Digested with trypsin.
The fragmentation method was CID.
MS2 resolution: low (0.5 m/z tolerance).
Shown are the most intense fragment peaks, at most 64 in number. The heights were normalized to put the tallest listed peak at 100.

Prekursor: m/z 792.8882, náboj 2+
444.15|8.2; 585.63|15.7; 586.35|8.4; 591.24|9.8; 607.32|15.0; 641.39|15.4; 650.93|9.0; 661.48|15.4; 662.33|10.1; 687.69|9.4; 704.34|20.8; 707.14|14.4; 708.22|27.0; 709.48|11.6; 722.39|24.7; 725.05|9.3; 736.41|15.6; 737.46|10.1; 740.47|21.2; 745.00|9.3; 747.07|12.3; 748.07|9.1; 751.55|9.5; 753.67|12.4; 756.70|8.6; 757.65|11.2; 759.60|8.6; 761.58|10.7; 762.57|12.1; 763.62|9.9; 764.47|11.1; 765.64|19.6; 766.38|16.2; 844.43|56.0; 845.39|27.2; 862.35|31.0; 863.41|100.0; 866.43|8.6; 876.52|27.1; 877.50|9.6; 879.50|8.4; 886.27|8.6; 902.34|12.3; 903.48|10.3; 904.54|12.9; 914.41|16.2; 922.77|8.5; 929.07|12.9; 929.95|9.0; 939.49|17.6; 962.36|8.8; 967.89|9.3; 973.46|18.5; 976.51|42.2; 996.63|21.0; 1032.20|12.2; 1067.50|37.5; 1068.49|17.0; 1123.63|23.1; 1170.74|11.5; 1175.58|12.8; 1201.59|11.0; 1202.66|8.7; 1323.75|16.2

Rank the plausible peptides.
TC[+57.0215]SLFLPNYVQDK - confident, 99%

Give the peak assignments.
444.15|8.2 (b4-H2O); 585.63|15.7 (?); 586.35|8.4 (?); 591.24|9.8 (b5-H2O); 607.32|15.0 (?); 641.39|15.4 (?); 650.93|9.0 (?); 661.48|15.4 (?); 662.33|10.1 (?); 687.69|9.4 (?); 704.34|20.8 (b6-H2O); 707.14|14.4 (?); 708.22|27.0 (?); 709.48|11.6 (?); 722.39|24.7 (b6); 725.05|9.3 (?); 736.41|15.6 (?); 737.46|10.1 (?); 740.47|21.2 (?); 745.00|9.3 (?); 747.07|12.3 (?); 748.07|9.1 (?); 751.55|9.5 (?); 753.67|12.4 (?); 756.70|8.6 (?); 757.65|11.2 (?); 759.60|8.6 (?); 761.58|10.7 (?); 762.57|12.1 (?); 763.62|9.9 (?); 764.47|11.1 (?); 765.64|19.6 (?); 766.38|16.2 (y6); 844.43|56.0 (?); 845.39|27.2 (?); 862.35|31.0 (?); 863.41|100.0 (y7); 866.43|8.6 (?); 876.52|27.1 (?); 877.50|9.6 (?); 879.50|8.4 (?); 886.27|8.6 (?); 902.34|12.3 (?); 903.48|10.3 (?); 904.54|12.9 (?); 914.41|16.2 (?); 922.77|8.5 (?); 929.07|12.9 (?); 929.95|9.0 (?); 939.49|17.6 (?); 962.36|8.8 (?); 967.89|9.3 (?); 973.46|18.5 (?); 976.51|42.2 (y8); 996.63|21.0 (?); 1032.20|12.2 (?); 1067.50|37.5 (?); 1068.49|17.0 (?); 1123.63|23.1 (y9); 1170.74|11.5 (?); 1175.58|12.8 (?); 1201.59|11.0 (?); 1202.66|8.7 (?); 1323.75|16.2 (y11)

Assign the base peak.
m/z 863.41 corresponds to y7, i.e. the last 7 residues (PNYVQDK), charge 1+.

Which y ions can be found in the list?
y6, y7, y8, y9 and y11.

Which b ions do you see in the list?
b6.